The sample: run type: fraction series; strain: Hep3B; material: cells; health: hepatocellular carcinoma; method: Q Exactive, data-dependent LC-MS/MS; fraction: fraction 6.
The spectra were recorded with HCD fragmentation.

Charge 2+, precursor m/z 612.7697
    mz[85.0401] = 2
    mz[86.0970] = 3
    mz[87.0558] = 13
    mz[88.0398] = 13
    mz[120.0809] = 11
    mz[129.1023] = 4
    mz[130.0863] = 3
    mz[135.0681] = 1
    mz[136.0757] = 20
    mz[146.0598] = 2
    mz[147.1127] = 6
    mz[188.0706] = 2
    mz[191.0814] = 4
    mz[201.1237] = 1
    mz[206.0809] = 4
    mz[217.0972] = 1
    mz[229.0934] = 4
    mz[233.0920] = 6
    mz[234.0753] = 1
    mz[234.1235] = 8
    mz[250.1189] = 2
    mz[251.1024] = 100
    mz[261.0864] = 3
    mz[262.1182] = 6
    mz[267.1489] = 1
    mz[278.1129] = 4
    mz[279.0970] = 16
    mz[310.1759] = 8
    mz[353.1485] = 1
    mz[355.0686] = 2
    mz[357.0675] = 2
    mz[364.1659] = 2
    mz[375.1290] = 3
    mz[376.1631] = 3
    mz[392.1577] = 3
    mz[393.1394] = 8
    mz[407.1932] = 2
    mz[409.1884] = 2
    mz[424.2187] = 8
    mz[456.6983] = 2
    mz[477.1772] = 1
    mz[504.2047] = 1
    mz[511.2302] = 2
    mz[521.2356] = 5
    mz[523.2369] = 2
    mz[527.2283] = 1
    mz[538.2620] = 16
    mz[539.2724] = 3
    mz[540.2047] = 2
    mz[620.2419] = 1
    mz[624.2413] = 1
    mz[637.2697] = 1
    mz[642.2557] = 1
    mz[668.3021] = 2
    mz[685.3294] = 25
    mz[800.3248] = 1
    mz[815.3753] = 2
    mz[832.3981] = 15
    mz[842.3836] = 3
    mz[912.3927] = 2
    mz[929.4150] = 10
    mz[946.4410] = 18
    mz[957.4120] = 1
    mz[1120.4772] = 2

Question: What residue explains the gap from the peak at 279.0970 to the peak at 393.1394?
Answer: A residue mass of 114.0429, that of asparagine (N), matches the observed gap of 114.0424.

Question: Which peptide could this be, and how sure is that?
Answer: DYNFFNNYK [0.99]

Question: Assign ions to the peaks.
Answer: a2 (251.10), y5 (685.33), imm. Y (136.08), y7 (946.44), y4 (538.26), b2 (279.10), y6 (832.40), a1 (88.04), imm. N (87.06), imm. F (120.08), y7-NH3 (929.42), b3 (393.14), int NF-CO (234.12), y3 (424.22), y2 (310.18), int NF (262.12), y1 (147.11), y4-NH3 (521.24), int YN (278.11), y1-H2O (129.10), int NN (229.09), y1-NH3 (130.09), int NNY (392.16), int FNN (376.16), b3-H2O (375.13), b2-H2O (261.09), y5-NH3 (668.30), y3-NH3 (407.19), int NFF (409.19), int YN-CO (250.12), b4 (540.20), y6-NH3 (815.38)